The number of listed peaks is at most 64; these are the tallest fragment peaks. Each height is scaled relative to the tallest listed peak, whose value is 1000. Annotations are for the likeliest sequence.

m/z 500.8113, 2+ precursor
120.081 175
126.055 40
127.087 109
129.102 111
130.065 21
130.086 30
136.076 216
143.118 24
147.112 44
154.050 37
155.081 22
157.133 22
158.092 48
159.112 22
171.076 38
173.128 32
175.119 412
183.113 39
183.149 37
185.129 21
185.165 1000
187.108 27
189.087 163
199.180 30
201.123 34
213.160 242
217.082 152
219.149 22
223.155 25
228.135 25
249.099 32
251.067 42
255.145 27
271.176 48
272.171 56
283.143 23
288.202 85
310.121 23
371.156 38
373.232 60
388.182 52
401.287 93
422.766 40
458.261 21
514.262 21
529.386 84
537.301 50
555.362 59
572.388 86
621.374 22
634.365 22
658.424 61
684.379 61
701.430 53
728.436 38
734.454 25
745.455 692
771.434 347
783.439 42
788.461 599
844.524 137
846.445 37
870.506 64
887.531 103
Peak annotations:
* 175.119 = y1
* 288.202 = y2
* 401.287 = y3
* 572.388 = y4
* 701.430 = y5
* 788.461 = y6
* 887.531 = y7
* 213.160 = b2
* 158.092 = y1-NH3
* 271.176 = y2-NH3
* 555.362 = y4-NH3
* 771.434 = y6-NH3
* 870.506 = y7-NH3
* 185.165 = a2
* 159.112 = int. VS-CO
* 187.108 = int. VS
* 189.087 = int. SE-CO
* 217.082 = int. SE
* 388.182 = int. SEK[+43.0058]
Proposed sequence: IVSEK[+43.0058]LLR (0.85)
Mods: carbamylation on K5
Molecular formula: C44H81N13O13
Calculated monoisotopic mass: 999.6077 Da
Matched intensity: 57%
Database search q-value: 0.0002
From protein: Methionine synthase (PTSG_01727, F2TYS4)
Protein's organism: Salpingoeca rosetta
Measured neutral mass: 999.608 Da
Order not fixed by the main ion series: none

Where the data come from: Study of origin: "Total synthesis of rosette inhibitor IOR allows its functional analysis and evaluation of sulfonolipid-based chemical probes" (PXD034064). The proteins were cleaved with trypsin.